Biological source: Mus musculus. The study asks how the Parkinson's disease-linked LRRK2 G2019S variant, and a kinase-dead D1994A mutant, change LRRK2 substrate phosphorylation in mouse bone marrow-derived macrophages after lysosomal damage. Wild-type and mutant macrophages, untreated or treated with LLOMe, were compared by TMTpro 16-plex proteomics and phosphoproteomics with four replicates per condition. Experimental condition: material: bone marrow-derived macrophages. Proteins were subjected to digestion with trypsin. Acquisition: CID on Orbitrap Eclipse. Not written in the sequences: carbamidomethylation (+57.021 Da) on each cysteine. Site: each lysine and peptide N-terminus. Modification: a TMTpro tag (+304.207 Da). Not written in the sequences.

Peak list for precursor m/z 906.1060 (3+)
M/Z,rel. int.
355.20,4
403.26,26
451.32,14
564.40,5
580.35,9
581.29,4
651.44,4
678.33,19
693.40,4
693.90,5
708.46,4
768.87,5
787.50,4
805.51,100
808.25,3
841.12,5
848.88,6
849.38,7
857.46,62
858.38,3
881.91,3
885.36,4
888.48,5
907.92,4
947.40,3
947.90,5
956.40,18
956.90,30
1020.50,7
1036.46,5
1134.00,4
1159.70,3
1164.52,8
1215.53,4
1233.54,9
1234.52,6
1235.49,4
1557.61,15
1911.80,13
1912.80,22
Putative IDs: {"DEEPTCQS[Phospho]PEPSAVPGSLK": "firm"}
PTMs: phosphorylation on S8
Calculated mass: 2715.2960 Da
Precursor mass error: +0.1 ppm
Matched intensity: 59%
Backbone bonds with an ion: 10 of 18
Protein: Protein Niban 1 (Niban1, Q3UW53)
Protein positions: 683-701
Protein's organism: Mus musculus
Neutral mass: 2715.296 Da
Order not shown by the fragments: D1-E3, P4-C6, P9-E10, P11-V14
Labelled peaks: 451.32: y1, 564.40: y2, 651.44: y3, 708.46: y4, 805.51: y5, 403.26: y5^2, 1159.70: y9, 580.35: y9^2, 693.40: y11^2, 678.33: b3, 1036.46: b6, 1164.52: b7, 1557.61: b10, 1911.80: b14, 787.50: y5-H2O, 1233.54: b8-H3PO4, 355.20: internal PSAV, 581.29: internal PEPSAV, 693.90: y11^2 13C, 1912.80: b14 13C